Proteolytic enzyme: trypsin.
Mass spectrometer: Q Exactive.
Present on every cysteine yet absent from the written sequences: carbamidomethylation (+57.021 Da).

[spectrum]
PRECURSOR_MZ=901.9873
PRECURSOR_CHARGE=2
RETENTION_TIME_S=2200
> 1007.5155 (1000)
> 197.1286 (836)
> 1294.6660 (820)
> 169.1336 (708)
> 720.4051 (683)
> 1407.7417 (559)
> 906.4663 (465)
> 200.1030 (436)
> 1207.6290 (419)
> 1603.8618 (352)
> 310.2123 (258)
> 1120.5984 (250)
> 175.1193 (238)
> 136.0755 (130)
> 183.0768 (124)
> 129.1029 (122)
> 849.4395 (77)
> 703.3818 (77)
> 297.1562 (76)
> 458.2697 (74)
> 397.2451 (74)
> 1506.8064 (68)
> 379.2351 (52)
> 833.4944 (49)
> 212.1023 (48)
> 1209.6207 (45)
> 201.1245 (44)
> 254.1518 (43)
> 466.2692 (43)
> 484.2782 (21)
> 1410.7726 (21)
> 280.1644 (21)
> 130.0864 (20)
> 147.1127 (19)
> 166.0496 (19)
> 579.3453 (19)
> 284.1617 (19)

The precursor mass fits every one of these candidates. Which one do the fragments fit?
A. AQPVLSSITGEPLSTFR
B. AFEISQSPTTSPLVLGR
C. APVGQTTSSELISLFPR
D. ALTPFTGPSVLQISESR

A, namely AQPVLSSITGEPLSTFR.

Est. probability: 99%
Fragment assignments: 175.12: y1 | 720.41: y6 | 849.44: y7 | 906.47: y8 | 1007.52: y9 | 1120.60: y10 | 1207.63: y11 | 1294.67: y12 | 1407.74: y13 | 1506.81: y14 | 1603.86: y15 | 200.10: b2 | 297.16: b3 | 703.38: y6-NH3 | 183.08: b2-NH3 | 169.13: internal-PV-CO | 197.13: internal-PV | 201.12: internal-LS | 310.21: internal-PVL | 397.25: internal-PVLS | 484.28: internal-PVLSS